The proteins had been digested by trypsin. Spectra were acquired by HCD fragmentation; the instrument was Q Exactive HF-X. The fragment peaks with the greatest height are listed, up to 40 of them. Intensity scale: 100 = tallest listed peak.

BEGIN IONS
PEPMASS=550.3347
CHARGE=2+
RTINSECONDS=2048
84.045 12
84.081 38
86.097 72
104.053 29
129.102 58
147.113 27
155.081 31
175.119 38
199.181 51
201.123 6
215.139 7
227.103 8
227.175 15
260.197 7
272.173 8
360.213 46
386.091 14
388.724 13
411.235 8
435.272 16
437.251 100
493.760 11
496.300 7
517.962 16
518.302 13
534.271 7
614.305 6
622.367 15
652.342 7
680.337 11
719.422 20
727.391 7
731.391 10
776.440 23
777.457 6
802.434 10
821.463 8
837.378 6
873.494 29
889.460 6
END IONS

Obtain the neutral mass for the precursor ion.
Taking the proton mass 1.00728 off the m/z and then multiplying by 2 gives 1098.655 Da.

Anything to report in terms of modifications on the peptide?
No, nothing to report.

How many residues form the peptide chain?
Length: 10 residues.

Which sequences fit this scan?
LLPGPPHQLK, 0.99

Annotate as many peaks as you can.
147.113 y1, 260.197 y2, 622.367 y5, 719.422 y6, 360.213 y6^2, 776.440 y7, 388.724 y7^2, 873.494 y8, 437.251 y8^2, 227.175 b2, 129.102 y1-H2O, 199.181 a2, 155.081 PG internal, 614.305 PGPPHQ internal, 84.045 Q-NH3 immonium, 84.081 K-NH3 immonium, 86.097 L/I immonium

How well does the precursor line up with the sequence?
Theory gives m/z 550.3348; the error is then -0.1 ppm.

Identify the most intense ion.
At m/z 437.251: y8^2, corresponding to the last 8 residues (PGPPHQLK), charge 2+.